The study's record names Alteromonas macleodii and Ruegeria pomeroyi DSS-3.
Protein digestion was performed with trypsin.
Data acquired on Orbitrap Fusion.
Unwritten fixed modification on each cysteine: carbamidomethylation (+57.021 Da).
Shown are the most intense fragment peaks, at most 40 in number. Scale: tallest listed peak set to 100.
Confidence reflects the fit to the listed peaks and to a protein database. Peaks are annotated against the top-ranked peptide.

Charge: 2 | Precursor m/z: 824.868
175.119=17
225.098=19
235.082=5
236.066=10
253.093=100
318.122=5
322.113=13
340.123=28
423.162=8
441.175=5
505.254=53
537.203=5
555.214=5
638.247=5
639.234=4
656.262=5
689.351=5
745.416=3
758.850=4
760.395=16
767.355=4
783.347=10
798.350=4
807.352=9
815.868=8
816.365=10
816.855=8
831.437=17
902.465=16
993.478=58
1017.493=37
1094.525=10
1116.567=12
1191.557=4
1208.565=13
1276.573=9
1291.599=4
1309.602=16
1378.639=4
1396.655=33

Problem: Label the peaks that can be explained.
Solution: 175.119: y1, 505.254: y4, 783.347: y6, 993.478: y8, 1094.525: y9, 1208.565: y10, 1309.602: y11, 1396.655: y12, 767.355: y13^2, 253.093: b2, 340.123: b3, 441.175: b4, 555.214: b5, 656.262: b6, 318.122: y2-NH3, 1191.557: y10-NH3, 1291.599: y11-H2O, 1378.639: y12-H2O, 758.850: y13-NH3^2, 235.082: b2-H2O, 322.113: b3-H2O, 423.162: b4-H2O, 537.203: b5-H2O, 638.247: b6-H2O, 639.234: b6-NH3, 225.098: a2, 815.868: prec-H2O^2, 816.365: prec-NH3^2

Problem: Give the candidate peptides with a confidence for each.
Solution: DHSTNTPIYDGICR
Confidence: firm, 99%
Alternative assignments: -

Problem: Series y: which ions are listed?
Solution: y1, y4, y6, y8, y9, y10, y11, y12 and y13.